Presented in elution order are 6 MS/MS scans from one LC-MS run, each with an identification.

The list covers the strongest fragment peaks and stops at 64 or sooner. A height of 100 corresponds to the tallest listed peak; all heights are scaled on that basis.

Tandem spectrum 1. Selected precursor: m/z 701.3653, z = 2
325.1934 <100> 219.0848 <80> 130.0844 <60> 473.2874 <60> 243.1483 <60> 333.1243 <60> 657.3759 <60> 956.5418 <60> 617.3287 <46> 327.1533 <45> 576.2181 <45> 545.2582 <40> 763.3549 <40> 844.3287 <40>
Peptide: M(+15.99)ANLGEISPQVVK
ID confidence: 0.90
Fragment matches:
325.1934 <100> [none] 219.0848 <80> [b2] 130.0844 <60> [y1-17] 473.2874 <60> [none] 243.1483 <60> [none] 333.1243 <60> [b3] 657.3759 <60> [y6] 956.5418 <60> [y9] 617.3287 <46> [none] 327.1533 <45> [none] 576.2181 <45> [none] 545.2582 <40> [none] 763.3549 <40> [none] 844.3287 <40> [none]

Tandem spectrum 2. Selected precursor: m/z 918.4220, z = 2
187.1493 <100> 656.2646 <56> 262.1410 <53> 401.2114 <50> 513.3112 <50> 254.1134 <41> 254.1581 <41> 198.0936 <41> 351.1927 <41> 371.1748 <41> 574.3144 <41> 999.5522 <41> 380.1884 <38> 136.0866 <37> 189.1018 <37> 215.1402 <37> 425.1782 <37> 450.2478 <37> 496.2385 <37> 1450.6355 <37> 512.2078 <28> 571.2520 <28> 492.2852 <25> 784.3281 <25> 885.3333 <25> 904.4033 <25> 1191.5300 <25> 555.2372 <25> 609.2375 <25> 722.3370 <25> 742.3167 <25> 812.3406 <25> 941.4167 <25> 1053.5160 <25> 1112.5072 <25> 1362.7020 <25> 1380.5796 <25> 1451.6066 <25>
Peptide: TLYSTSANLTQC(+57.02)AYDK
ID confidence: 0.90
Fragment matches:
187.1493 <100> [a2] 656.2646 <56> [y5] 262.1410 <53> [y2] 401.2114 <50> [none] 513.3112 <50> [none] 254.1134 <41> [none] 254.1581 <41> [none] 198.0936 <41> [none] 351.1927 <41> [none] 371.1748 <41> [none] 574.3144 <41> [none] 999.5522 <41> [none] 380.1884 <38> [none] 136.0866 <37> [none] 189.1018 <37> [none] 215.1402 <37> [b2] 425.1782 <37> [none] 450.2478 <37> [none] 496.2385 <37> [y4] 1450.6355 <37> [none] 512.2078 <28> [none] 571.2520 <28> [none] 492.2852 <25> [none] 784.3281 <25> [y6] 885.3333 <25> [none] 904.4033 <25> [none] 1191.5300 <25> [none] 555.2372 <25> [none] 609.2375 <25> [none] 722.3370 <25> [none] 742.3167 <25> [none] 812.3406 <25> [none] 941.4167 <25> [none] 1053.5160 <25> [none] 1112.5072 <25> [y9] 1362.7020 <25> [none] 1380.5796 <25> [none] 1451.6066 <25> [none]

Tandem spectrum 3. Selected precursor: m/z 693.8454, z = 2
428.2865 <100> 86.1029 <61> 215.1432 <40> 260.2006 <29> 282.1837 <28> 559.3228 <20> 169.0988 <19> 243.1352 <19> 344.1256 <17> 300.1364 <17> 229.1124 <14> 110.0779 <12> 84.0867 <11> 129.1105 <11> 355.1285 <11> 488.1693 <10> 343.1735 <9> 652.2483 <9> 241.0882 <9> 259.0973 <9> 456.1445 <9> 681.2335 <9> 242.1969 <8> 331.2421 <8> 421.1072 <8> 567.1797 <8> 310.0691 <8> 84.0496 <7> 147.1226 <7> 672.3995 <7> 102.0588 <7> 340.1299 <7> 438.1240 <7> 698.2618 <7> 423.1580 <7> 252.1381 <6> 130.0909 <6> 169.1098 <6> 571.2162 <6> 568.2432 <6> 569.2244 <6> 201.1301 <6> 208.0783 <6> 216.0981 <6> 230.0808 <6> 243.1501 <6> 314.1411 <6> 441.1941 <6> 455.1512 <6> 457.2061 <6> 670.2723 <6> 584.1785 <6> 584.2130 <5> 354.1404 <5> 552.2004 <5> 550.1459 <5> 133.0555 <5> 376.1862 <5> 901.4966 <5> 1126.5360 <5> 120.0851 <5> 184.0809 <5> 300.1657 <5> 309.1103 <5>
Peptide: IEENNDLMPAIK
ID confidence: 0.99
Fragment matches:
428.2865 <100> [y4] 86.1029 <61> [none] 215.1432 <40> [a2] 260.2006 <29> [y2] 282.1837 <28> [int. PAI] 559.3228 <20> [y5] 169.0988 <19> [none] 243.1352 <19> [b2] 344.1256 <17> [int. NND] 300.1364 <17> [int. MPA] 229.1124 <14> [none] 110.0779 <12> [none] 84.0867 <11> [none] 129.1105 <11> [none] 355.1285 <11> [none] 488.1693 <10> [none] 343.1735 <9> [none] 652.2483 <9> [none] 241.0882 <9> [none] 259.0973 <9> [none] 456.1445 <9> [none] 681.2335 <9> [none] 242.1969 <8> [none] 331.2421 <8> [y3] 421.1072 <8> [none] 567.1797 <8> [none] 310.0691 <8> [none] 84.0496 <7> [none] 147.1226 <7> [none] 672.3995 <7> [y6] 102.0588 <7> [none] 340.1299 <7> [none] 438.1240 <7> [none] 698.2618 <7> [b6-17] 423.1580 <7> [none] 252.1381 <6> [none] 130.0909 <6> [y1-17] 169.1098 <6> [none] 571.2162 <6> [none] 568.2432 <6> [none] 569.2244 <6> [none] 201.1301 <6> [none] 208.0783 <6> [none] 216.0981 <6> [none] 230.0808 <6> [none] 243.1501 <6> [none] 314.1411 <6> [none] 441.1941 <6> [none] 455.1512 <6> [none] 457.2061 <6> [int. NNDL] 670.2723 <6> [none] 584.1785 <6> [none] 584.2130 <5> [none] 354.1404 <5> [none] 552.2004 <5> [none] 550.1459 <5> [none] 133.0555 <5> [none] 376.1862 <5> [none] 901.4966 <5> [y8] 1126.5360 <5> [y10-18] 120.0851 <5> [none] 184.0809 <5> [none] 300.1657 <5> [none] 309.1103 <5> [none]

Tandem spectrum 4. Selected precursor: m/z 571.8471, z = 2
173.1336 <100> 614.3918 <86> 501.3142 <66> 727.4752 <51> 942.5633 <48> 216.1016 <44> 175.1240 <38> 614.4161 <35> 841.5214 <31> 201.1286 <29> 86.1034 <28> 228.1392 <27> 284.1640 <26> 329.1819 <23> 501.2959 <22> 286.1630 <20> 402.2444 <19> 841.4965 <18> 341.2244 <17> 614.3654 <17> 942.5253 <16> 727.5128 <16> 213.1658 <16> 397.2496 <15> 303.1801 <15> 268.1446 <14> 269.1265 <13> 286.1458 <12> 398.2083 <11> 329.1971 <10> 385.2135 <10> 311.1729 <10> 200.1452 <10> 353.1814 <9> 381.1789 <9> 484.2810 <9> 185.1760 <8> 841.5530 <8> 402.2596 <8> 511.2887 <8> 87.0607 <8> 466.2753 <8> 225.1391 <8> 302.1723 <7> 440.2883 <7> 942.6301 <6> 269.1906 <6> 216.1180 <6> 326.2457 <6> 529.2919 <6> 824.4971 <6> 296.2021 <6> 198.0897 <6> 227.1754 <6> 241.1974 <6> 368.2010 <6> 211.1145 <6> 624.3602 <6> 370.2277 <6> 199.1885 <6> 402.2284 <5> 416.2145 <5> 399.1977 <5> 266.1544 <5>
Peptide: SLTNLIVVQR
ID confidence: 0.99
Fragment matches:
173.1336 <100> [a2] 614.3918 <86> [y5] 501.3142 <66> [y4] 727.4752 <51> [y6] 942.5633 <48> [y8] 216.1016 <44> [int. TN] 175.1240 <38> [y1] 614.4161 <35> [none] 841.5214 <31> [y7] 201.1286 <29> [b2] 86.1034 <28> [none] 228.1392 <27> [none] 284.1640 <26> [b3-18] 329.1819 <23> [int. LTN] 501.2959 <22> [a5] 286.1630 <20> [none] 402.2444 <19> [y3] 841.4965 <18> [none] 341.2244 <17> [none] 614.3654 <17> [none] 942.5253 <16> [none] 727.5128 <16> [none] 213.1658 <16> [none] 397.2496 <15> [none] 303.1801 <15> [y2] 268.1446 <14> [none] 269.1265 <13> [none] 286.1458 <12> [y2-17] 398.2083 <11> [b4-18] 329.1971 <10> [none] 385.2135 <10> [y3-17] 311.1729 <10> [int. LTN-18] 200.1452 <10> [none] 353.1814 <9> [none] 381.1789 <9> [none] 484.2810 <9> [y4-17] 185.1760 <8> [none] 841.5530 <8> [none] 402.2596 <8> [none] 511.2887 <8> [b5-18] 87.0607 <8> [none] 466.2753 <8> [none] 225.1391 <8> [none] 302.1723 <7> [b3] 440.2883 <7> [int. NLIV] 942.6301 <6> [none] 269.1906 <6> [none] 216.1180 <6> [none] 326.2457 <6> [int. LIV] 529.2919 <6> [b5] 824.4971 <6> [y7-17] 296.2021 <6> [none] 198.0897 <6> [int. TN-18] 227.1754 <6> [int. LI] 241.1974 <6> [none] 368.2010 <6> [none] 211.1145 <6> [none] 624.3602 <6> [b6-18] 370.2277 <6> [none] 199.1885 <6> [none] 402.2284 <5> [none] 416.2145 <5> [b4] 399.1977 <5> [b4-17] 266.1544 <5> [none]

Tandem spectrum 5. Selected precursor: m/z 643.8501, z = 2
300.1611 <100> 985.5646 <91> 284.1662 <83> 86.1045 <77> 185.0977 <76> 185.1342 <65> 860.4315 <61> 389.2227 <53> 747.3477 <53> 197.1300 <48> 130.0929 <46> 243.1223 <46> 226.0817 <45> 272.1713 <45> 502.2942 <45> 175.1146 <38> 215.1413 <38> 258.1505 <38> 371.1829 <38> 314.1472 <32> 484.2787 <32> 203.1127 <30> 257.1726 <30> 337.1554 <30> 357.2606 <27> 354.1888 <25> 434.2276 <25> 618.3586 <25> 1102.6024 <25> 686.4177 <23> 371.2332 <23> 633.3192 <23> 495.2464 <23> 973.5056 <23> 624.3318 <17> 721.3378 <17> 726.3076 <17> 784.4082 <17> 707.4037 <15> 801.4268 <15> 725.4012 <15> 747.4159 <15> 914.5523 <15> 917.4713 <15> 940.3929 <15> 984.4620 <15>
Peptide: ALELINQAMQR
ID confidence: 0.99
Fragment matches:
300.1611 <100> [none] 985.5646 <91> [none] 284.1662 <83> [none] 86.1045 <77> [none] 185.0977 <76> [none] 185.1342 <65> [b2] 860.4315 <61> [y7] 389.2227 <53> [none] 747.3477 <53> [y6] 197.1300 <48> [none] 130.0929 <46> [none] 243.1223 <46> [none] 226.0817 <45> [none] 272.1713 <45> [none] 502.2942 <45> [none] 175.1146 <38> [y1] 215.1413 <38> [none] 258.1505 <38> [none] 371.1829 <38> [none] 314.1472 <32> [none] 484.2787 <32> [none] 203.1127 <30> [none] 257.1726 <30> [none] 337.1554 <30> [none] 357.2606 <27> [none] 354.1888 <25> [none] 434.2276 <25> [y3] 618.3586 <25> [none] 1102.6024 <25> [y9] 686.4177 <23> [none] 371.2332 <23> [none] 633.3192 <23> [y5] 495.2464 <23> [none] 973.5056 <23> [y8] 624.3318 <17> [none] 721.3378 <17> [none] 726.3076 <17> [none] 784.4082 <17> [none] 707.4037 <15> [none] 801.4268 <15> [none] 725.4012 <15> [none] 747.4159 <15> [none] 914.5523 <15> [none] 917.4713 <15> [none] 940.3929 <15> [none] 984.4620 <15> [none]

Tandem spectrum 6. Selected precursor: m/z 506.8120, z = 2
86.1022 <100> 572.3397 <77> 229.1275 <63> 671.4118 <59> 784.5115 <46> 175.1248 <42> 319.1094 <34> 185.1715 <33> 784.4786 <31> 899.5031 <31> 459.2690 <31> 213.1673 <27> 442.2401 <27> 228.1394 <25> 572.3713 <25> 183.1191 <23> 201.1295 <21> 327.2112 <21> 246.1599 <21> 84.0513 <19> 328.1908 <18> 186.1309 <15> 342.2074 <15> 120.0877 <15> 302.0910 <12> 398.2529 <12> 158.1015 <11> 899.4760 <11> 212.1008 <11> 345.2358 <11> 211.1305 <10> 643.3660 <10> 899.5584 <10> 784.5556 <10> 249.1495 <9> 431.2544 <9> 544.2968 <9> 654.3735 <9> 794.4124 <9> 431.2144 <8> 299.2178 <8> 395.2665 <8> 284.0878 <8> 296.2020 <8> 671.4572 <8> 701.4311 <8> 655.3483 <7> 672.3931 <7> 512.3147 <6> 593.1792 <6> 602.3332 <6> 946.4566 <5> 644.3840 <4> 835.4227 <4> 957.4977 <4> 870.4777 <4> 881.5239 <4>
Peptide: IDLVLNVAR
ID confidence: 0.99
Fragment matches:
86.1022 <100> [none] 572.3397 <77> [y5] 229.1275 <63> [y2-17] 671.4118 <59> [y6] 784.5115 <46> [y7] 175.1248 <42> [y1] 319.1094 <34> [none] 185.1715 <33> [int. LV-28] 784.4786 <31> [none] 899.5031 <31> [none] 459.2690 <31> [y4] 213.1673 <27> [int. LV] 442.2401 <27> [y4-17] 228.1394 <25> [int. LN] 572.3713 <25> [none] 183.1191 <23> [none] 201.1295 <21> [a2] 327.2112 <21> [int. VLN] 246.1599 <21> [y2] 84.0513 <19> [none] 328.1908 <18> [y3-17] 186.1309 <15> [none] 342.2074 <15> [b3] 120.0877 <15> [none] 302.0910 <12> [none] 398.2529 <12> [none] 158.1015 <11> [none] 899.4760 <11> [none] 212.1008 <11> [none] 345.2358 <11> [y3] 211.1305 <10> [none] 643.3660 <10> [none] 899.5584 <10> [y8] 784.5556 <10> [none] 249.1495 <9> [none] 431.2544 <9> [none] 544.2968 <9> [none] 654.3735 <9> [y6-17] 794.4124 <9> [none] 431.2144 <8> [none] 299.2178 <8> [none] 395.2665 <8> [none] 284.0878 <8> [none] 296.2020 <8> [none] 671.4572 <8> [none] 701.4311 <8> [none] 655.3483 <7> [none] 672.3931 <7> [none] 512.3147 <6> [none] 593.1792 <6> [none] 602.3332 <6> [none] 946.4566 <5> [none] 644.3840 <4> [none] 835.4227 <4> [none] 957.4977 <4> [none] 870.4777 <4> [none] 881.5239 <4> [y8-18]

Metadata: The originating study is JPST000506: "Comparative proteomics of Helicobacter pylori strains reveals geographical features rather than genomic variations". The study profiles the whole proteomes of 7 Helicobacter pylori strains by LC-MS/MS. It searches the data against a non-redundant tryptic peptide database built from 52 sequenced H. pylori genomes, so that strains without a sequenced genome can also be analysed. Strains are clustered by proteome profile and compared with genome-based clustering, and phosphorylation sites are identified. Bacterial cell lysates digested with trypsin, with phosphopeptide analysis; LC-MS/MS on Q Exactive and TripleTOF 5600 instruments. Digestion protease: trypsin.